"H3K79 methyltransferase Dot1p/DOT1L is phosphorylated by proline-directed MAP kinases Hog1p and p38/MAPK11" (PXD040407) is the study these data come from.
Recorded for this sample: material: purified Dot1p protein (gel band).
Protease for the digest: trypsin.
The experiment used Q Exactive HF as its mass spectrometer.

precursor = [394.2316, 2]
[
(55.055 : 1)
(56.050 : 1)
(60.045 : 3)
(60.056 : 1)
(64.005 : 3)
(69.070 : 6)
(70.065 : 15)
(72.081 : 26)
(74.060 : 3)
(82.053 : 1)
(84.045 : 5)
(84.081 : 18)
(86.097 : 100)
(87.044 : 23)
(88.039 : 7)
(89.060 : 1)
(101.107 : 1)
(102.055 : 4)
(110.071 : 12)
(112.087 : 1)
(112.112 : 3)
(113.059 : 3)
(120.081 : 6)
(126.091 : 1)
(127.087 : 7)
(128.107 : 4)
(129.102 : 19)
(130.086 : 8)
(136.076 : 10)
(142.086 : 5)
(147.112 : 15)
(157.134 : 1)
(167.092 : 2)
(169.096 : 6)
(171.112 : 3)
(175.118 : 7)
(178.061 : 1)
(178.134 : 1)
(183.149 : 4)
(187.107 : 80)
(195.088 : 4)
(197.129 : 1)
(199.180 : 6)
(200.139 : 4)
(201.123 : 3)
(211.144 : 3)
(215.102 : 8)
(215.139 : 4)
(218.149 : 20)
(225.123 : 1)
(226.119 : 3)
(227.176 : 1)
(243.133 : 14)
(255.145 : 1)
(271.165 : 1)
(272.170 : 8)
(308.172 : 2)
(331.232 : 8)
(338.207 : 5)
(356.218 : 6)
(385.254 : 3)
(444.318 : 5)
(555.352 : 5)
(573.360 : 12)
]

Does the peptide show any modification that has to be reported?
No, nothing to report.

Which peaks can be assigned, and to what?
{"86.097": "immonium L/I", "187.107": "a2", "72.081": "immonium V", "218.149": "y2", "129.102": "y1-H2O", "84.081": "immonium K-NH3", "147.112": "y1", "243.133": "internal EL", "573.360": "y5", "215.102": "b2", "130.086": "y1-NH3", "331.232": "y3", "88.039": "a1", "356.218": "internal ELL", "199.180": "internal LL-CO", "555.352": "y5-H2O", "444.318": "y4", "84.045": "immonium E-H2O", "338.207": "internal ELL-H2O", "215.139": "internal EL-CO", "102.055": "immonium E", "200.139": "y2-H2O", "201.123": "y2-NH3", "101.107": "immonium K", "225.123": "internal EL-H2O", "227.176": "internal LL"}

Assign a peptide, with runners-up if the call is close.
1. DVELLAK: 99%

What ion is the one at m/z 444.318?
The peak at m/z 444.318 comes from y4, that is, the last 4 residues (LLAK), charge 1+.

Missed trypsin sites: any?
None present.

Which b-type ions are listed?
b2.